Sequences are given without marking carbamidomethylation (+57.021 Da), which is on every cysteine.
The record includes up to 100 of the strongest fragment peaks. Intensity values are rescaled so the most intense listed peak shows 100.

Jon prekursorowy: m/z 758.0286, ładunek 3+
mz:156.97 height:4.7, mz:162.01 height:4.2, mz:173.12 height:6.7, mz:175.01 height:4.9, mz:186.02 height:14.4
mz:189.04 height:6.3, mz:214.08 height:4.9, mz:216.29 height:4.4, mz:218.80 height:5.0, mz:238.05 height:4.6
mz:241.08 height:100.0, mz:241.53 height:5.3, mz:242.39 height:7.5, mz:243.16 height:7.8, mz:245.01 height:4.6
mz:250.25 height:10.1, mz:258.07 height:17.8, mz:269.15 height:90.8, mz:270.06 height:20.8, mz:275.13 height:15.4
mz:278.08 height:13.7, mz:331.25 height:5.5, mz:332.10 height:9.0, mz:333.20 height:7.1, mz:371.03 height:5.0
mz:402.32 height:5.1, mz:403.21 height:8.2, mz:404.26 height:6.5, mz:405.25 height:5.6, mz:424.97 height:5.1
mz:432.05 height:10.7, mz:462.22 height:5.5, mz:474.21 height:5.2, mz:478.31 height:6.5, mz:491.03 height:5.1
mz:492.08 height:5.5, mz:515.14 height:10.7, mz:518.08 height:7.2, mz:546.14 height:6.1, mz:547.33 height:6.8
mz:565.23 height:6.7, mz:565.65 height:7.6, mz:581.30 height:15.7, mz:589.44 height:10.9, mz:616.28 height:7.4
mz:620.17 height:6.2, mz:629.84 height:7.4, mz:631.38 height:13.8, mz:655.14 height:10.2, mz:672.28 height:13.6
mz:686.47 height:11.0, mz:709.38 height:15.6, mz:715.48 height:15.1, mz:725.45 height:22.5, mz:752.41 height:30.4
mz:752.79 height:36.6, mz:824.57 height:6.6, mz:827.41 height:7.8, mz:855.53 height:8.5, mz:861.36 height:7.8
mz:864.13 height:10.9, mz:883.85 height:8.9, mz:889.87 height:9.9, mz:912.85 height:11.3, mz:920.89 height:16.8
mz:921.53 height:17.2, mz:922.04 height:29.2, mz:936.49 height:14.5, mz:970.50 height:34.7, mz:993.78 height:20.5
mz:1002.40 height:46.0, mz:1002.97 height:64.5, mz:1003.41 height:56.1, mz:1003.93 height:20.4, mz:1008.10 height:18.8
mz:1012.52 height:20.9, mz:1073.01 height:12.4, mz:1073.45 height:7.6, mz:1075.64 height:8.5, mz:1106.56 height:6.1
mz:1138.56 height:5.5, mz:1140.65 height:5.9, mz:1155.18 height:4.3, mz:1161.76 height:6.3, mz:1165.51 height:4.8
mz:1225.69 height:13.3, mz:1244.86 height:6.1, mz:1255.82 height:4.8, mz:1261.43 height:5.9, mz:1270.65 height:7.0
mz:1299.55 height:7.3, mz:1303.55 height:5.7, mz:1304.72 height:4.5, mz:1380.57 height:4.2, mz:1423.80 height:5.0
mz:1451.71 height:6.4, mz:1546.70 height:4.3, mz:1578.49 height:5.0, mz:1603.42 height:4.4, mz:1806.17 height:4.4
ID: (+26.02)-LEYNYNSHNVYIM(+15.99)ADKQK
Match probability: 85%
Next best: another sequence or form - 15%
Mods: an acetaldehyde adduct on the N-terminus and oxidation on M13; Monoisotopic mass: 2271.0630 Da; Precursor mass error: +0.4 ppm; Bond coverage: 12 of 17; From protein: Green fluorescent protein (GFP, P42212); Precursor neutral mass: 2271.064 Da; Residues the ladder does not order: L1-E2, S7-H8, I12-M13, A14-D15, Q17-K18
Interpreted peaks:
ion	m/z
a2	241.08
y2-NH3	258.07
b2	269.15
y2	275.13
y3	403.21
b3	432.05
b4	546.14
b9^2	581.30
y5	589.44
b5	709.38
y12^2	725.45
parent-H2O^3	752.41
y14^2	864.13
y15^2	920.89
y16^2	1002.40
y8	1012.52
y10	1225.69
b11	1423.80
y13-NH3	1546.70

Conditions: Organism of origin: Arabidopsis thaliana. Sample conditions: material: seedlings (2-week-old); extract: anti-GFP immunoprecipitate. The protease used was trypsin. Spectrometer: Orbitrap Fusion. Expect fragment mass errors of up to 0.5 m/z.